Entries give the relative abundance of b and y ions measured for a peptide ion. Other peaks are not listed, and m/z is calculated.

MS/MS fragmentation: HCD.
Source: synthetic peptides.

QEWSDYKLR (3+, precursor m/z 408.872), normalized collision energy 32
175.119, 0.58 [y1]
208.653, 0.05 [y3(2+)]
258.108, 0.04 [b2]
288.203, 1.00 [y2]
290.184, 0.84 [y4(2+)]
347.698, 0.12 [y5(2+)]
391.214, 0.41 [y6(2+)]
416.298, 0.85 [y3]
484.253, 0.06 [y7(2+)]
579.361, 0.50 [y4]
694.388, 0.21 [y5]
781.420, 0.40 [y6]
967.500, 0.01 [y7]

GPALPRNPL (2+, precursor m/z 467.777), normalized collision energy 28
155.081, 0.13 [b2]
226.119, 0.39 [b3]
229.155, 0.04 [y2]
339.203, 0.08 [b4]
439.266, 0.03 [y8(2+)]
499.299, 0.01 [y4]
596.352, 1.00 [y5]
706.399, 0.06 [b7]
709.436, 0.14 [y6]
780.473, 0.20 [y7]

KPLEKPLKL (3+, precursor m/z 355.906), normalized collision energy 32
132.102, 0.18 [y1]
226.155, 0.12 [b2]
235.670, 0.32 [y4(2+)]
260.197, 1.00 [y2]
339.239, 1.00 [b3]
373.281, 0.24 [y3]
403.760, 0.18 [b7(2+)]
420.781, 0.06 [y7(2+)]
468.282, 0.53 [b4]
469.308, 0.21 [y8(2+)]
470.334, 0.91 [y4]
596.377, 0.21 [b5]
598.429, 0.21 [y5]
727.471, 0.29 [y6]
806.513, 0.03 [b7]
840.555, 0.21 [y7]

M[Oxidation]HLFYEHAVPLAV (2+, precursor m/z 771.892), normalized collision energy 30
118.086, 0.02 [y1]
189.123, 0.12 [y2]
285.102, 0.28 [b2]
302.207, 0.06 [y3]
398.186, 0.25 [b3]
399.260, 1.00 [y4]
487.713, 0.42 [b7(2+)]
498.329, 0.05 [y5]
523.232, 0.81 [b8(2+)]
545.254, 0.08 [b4]
572.766, 0.69 [b9(2+)]
621.292, 0.15 [b10(2+)]
677.834, 0.13 [b11(2+)]
706.425, 0.02 [y7]
708.317, 0.04 [b5]
713.353, 0.07 [b12(2+)]
837.360, 0.15 [b6]
974.419, 0.10 [b7]
998.531, 0.03 [y9]
1045.456, 0.34 [b8]
1144.524, 0.68 [b9]
1258.683, 0.03 [y11]

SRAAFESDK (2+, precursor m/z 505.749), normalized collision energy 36
147.113, 0.96 [y1]
262.140, 0.45 [y2]
315.178, 0.07 [b3]
349.172, 0.52 [y3]
386.215, 0.28 [b4]
462.233, 0.02 [y8(2+)]
478.214, 0.08 [y4]
533.283, 0.58 [b5]
625.283, 0.08 [y5]
662.326, 1.00 [b6]
696.320, 0.11 [y6]
749.358, 0.31 [b7]
767.357, 0.22 [y7]
864.385, 0.97 [b8]